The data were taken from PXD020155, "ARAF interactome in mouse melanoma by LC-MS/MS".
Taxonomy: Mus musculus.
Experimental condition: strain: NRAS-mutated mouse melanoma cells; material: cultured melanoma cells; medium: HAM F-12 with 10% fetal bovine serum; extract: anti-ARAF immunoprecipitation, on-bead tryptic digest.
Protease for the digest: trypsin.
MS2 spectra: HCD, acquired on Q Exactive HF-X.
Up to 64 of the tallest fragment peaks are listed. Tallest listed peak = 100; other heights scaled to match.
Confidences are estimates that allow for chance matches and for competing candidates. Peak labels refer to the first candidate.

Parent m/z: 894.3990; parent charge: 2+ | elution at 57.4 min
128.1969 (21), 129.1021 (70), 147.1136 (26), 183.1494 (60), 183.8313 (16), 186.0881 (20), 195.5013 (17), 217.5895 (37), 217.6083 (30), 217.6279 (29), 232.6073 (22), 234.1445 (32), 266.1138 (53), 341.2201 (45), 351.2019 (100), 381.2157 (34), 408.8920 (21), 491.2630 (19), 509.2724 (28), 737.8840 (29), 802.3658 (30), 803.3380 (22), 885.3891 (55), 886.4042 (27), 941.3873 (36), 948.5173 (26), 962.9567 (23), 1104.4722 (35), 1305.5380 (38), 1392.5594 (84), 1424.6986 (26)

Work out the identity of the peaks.
129.1021 is y1-H2O, 147.1136 is y1, 186.0881 is b2, 234.1445 is y2, 266.1138 is b3-NH3, 381.2157 is y3, 491.2630 is y4-H2O, 509.2724 is y4, 885.3891 is parent-H2O^2+, 941.3873 is y8, 1104.4722 is y9, 1305.5380 is y11, 1392.5594 is y12

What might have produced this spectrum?
QGPISSNYDDAMQFSK
Assignment confidence: firm
Other contenders: nothing close